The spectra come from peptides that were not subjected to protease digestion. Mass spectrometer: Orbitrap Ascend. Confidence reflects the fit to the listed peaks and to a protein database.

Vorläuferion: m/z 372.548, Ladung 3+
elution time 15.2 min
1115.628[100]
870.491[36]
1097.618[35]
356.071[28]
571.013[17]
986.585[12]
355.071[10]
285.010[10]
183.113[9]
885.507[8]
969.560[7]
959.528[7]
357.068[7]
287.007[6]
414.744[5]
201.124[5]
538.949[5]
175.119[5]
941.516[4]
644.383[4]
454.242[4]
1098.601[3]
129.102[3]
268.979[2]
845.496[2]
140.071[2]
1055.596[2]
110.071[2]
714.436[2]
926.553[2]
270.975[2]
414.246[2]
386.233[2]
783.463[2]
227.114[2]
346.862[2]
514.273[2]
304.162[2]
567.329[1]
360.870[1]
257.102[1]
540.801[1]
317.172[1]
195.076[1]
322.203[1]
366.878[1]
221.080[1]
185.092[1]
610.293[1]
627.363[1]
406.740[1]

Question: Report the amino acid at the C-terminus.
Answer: Arginine, symbol R.

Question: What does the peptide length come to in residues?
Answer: Number of residues: 9.

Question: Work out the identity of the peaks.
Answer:
y1 175.119
a2 201.124
y2 304.162
b7^2+ 406.740
b4-H2O 454.242
y4-NH3 514.273
b5-H2O 567.329
y5-NH3 627.363
y5 644.383
y6-NH3 783.463
y7-NH3 870.491
b8 941.516
y8-NH3 969.560
y8 986.585
precursor 1115.628

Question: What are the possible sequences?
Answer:
1. EVSRLARER | almost certain

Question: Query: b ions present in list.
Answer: b7 and b8.

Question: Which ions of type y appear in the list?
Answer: y1, y2, y5 and y8.

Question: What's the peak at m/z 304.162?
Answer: The signal at m/z 304.162 corresponds to y2, namely the last 2 residues (ER), charge 1+.